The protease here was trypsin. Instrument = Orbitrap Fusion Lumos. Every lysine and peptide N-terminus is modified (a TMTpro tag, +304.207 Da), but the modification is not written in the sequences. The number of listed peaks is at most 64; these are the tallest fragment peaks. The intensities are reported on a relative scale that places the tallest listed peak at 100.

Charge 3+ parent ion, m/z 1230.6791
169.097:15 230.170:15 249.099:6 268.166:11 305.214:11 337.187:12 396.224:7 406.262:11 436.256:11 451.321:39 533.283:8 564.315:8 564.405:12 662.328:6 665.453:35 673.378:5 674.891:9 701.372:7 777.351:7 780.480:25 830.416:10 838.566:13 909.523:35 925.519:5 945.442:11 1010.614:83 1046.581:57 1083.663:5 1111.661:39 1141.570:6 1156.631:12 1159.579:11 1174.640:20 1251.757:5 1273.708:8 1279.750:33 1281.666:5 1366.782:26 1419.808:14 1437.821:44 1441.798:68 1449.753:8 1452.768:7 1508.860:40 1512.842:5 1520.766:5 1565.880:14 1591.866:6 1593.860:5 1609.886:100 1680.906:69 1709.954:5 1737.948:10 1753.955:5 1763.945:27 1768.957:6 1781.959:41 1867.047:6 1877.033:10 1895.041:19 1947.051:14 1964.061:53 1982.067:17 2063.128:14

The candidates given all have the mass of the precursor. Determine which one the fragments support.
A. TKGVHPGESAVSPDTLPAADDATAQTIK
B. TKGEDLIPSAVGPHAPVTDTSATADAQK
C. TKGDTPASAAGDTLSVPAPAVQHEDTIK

C = TKGDTPASAAGDTLSVPAPAVQHEDTIK. Matched b and y ions by option: 5 for A, 3 for B and 24 for C.

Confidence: almost certain
Interpreted peaks:
169.097  int(PA)
268.166  int(VPA)
305.214  cleaved tag
337.187  int(PAPA)
396.224  int(PAVQ)
406.262  b1
436.256  int(PAPAV)
451.321  y1
533.283  int(PAVQH)
564.315  int(PAPAVQ)
564.405  y2
662.328  int(PAVQHE)
665.453  y3
674.891  b8-H2O(2+)
780.480  y4
838.566  b2
909.523  y5
1010.614  b4
1046.581  y6
1083.663  a5
1111.661  b5
1156.631  y7-H2O
1174.640  y7
1251.757  a7
1273.708  y8
1279.750  b7
1281.666  y23-NH3(2+)
1366.782  b8
1419.808  b9-H2O
1437.821  b9
1441.798  y10
1508.860  b10
1512.842  y11
1565.880  b11
1591.866  y12-H2O
1609.886  y12
1680.906  b12
1753.955  a13
1763.945  b13-H2O
1781.959  b13
1867.047  a14
1877.033  b14-H2O
1895.041  b14
1964.061  b15-H2O
1982.067  b15
2063.128  b16-H2O